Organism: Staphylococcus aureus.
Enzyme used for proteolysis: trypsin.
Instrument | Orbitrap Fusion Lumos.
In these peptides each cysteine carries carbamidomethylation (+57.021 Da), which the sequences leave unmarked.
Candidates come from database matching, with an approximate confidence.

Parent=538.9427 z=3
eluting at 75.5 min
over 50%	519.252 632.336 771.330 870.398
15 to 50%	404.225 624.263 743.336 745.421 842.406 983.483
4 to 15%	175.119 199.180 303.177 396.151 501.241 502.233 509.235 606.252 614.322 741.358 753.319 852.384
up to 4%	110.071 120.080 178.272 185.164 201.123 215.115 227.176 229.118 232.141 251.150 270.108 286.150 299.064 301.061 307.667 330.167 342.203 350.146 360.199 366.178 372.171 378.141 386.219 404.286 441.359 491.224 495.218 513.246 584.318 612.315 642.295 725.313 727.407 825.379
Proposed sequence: EEHLDFVIIDTAGR
Probability: 99%
Modifications: none; Theoretical neutral mass: 1613.8049 Da; Intensity explained: 94%; Bond coverage: 11 of 13; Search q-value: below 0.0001; Observed mass: 1613.806 Da
Annotation:
| m/z | ion |
|---|---|
| 175.12 | y1 |
| 232.14 | y2 |
| 303.18 | y3 |
| 404.23 | y4 |
| 519.25 | y5 |
| 632.34 | y6 |
| 745.42 | y7 |
| 396.15 | b3 |
| 509.24 | b4 |
| 624.26 | b5 |
| 771.33 | b6 |
| 870.40 | b7 |
| 983.48 | b8 |
| 215.12 | y2-NH3 |
| 286.15 | y3-NH3 |
| 386.22 | y4-H2O |
| 501.24 | y5-H2O |
| 614.32 | y6-H2O |
| 307.67 | y6-H2O²⁺ |
| 727.41 | y7-H2O |
| 378.14 | b3-H2O |
| 491.22 | b4-H2O |
| 606.25 | b5-H2O |
| 753.32 | b6-H2O |
| 852.38 | b7-H2O |
| 743.34 | a6 |
| 842.41 | a7 |
| 199.18 | internal-II-CO |
| 201.12 | internal-LD-CO |
| 227.18 | internal-II |
| 229.12 | internal-LD |
| 251.15 | internal-HL |
| 330.17 | internal-IDT |
| 342.20 | internal-IID |
| 366.18 | internal-HLD |
| 495.22 | internal-EHLD |
| 513.25 | internal-HLDF |
| 110.07 | imm(H) |
| 120.08 | imm(F) |